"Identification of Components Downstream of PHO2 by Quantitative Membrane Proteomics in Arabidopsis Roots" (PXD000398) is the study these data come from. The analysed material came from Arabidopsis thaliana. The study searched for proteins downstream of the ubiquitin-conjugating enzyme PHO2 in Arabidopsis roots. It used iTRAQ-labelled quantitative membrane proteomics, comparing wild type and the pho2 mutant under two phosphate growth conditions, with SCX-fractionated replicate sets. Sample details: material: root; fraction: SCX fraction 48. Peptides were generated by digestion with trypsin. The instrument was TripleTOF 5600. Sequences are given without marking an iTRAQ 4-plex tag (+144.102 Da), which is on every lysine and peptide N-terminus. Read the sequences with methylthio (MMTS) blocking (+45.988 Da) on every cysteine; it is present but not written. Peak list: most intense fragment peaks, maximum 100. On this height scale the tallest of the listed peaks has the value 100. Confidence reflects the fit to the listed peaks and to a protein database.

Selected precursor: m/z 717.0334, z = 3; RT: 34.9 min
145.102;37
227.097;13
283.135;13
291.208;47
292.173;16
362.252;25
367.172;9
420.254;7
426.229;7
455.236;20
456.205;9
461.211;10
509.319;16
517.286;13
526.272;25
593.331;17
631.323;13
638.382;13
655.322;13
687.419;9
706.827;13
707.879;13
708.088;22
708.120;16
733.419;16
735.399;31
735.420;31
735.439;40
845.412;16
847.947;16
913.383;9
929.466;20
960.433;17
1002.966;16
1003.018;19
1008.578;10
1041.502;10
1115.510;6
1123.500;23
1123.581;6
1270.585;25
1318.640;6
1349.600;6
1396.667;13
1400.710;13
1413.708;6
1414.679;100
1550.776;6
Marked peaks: [(362.252, "y2"), (509.319, "y3"), (735.420, "y5"), (929.466, "y13^2"), (292.173, "b1"), (455.236, "b2"), (526.272, "b3"), (655.322, "b4"), (1414.679, "b9"), (1396.667, "b9-H2O")]
What it could be:
#1 FYAEEEKNDPEFAK - 99%
Mods: only the fixed ones
Elemental formula: C90[13C]9H145N20[15N]3O30
Calculated monoisotopic mass: 2148.0741 Da
Mass error: +2.0 ppm
Backbone bonds with an ion: 7 of 13
Neutral mass: 2148.078 Da
Order taken from the database: E5-D9, P10-E11, A13-K14